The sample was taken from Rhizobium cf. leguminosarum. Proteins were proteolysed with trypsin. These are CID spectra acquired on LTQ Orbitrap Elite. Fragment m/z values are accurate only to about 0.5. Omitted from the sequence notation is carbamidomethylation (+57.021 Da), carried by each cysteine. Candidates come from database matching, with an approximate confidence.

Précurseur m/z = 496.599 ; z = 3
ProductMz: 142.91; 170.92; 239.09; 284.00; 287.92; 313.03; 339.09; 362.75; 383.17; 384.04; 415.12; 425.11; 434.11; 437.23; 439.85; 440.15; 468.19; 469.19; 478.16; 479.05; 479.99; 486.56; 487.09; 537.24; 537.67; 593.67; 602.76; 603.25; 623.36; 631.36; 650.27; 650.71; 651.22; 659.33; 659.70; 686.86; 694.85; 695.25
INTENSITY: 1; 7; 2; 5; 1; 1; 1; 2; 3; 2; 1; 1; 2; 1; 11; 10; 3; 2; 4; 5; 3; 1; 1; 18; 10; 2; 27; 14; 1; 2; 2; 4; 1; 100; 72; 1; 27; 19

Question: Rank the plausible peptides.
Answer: VALMSFDHWLLR
Assignment confidence: 99%

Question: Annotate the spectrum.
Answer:
537.24,y8++
602.76,y9++ +M
659.33,y10++ +L
439.85,y10+++
694.85,y11++ +A
170.92,b2 +VA
284.00,b3 +L

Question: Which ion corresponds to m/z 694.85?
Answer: Identity of m/z 694.85: y11++ - the last 11 residues (ALMSFDHWLLR), charge 2+.

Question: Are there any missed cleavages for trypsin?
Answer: No missed cleavages.

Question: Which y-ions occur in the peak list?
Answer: y8, y9, y10 and y11.

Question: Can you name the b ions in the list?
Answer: b2 and b3.